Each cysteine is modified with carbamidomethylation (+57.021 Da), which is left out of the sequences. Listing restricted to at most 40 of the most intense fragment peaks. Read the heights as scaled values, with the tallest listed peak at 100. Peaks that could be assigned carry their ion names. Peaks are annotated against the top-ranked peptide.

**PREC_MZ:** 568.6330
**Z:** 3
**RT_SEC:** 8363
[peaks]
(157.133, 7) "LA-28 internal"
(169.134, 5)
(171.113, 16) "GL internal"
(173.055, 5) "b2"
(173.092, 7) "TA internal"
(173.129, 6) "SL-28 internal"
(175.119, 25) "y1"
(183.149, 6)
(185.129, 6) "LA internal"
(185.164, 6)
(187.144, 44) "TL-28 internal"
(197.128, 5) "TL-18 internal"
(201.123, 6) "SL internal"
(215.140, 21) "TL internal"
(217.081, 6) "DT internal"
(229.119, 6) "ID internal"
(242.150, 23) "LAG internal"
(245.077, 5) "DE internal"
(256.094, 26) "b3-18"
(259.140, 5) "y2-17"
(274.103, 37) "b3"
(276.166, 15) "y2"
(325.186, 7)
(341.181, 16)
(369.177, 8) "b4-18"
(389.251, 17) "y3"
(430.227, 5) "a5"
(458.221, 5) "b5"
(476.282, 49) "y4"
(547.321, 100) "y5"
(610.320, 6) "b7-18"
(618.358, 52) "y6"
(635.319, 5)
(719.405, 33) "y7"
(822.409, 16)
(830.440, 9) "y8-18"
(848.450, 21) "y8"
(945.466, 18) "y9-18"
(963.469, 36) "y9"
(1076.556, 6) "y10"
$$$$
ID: GDTLAGLIDETAASLTR, high
Modifications: none
Molecular formula: C71H122N20O28
Calculated mass: 1702.8737 Da
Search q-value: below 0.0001
Protein's organism: Ruegeria pomeroyi
Measured neutral mass: 1702.877 Da

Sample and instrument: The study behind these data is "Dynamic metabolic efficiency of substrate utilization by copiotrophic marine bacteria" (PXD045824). Organisms in this study: Alteromonas macleodii and Ruegeria pomeroyi DSS-3. Enzyme used for proteolysis: trypsin. The spectra were recorded on Orbitrap Fusion.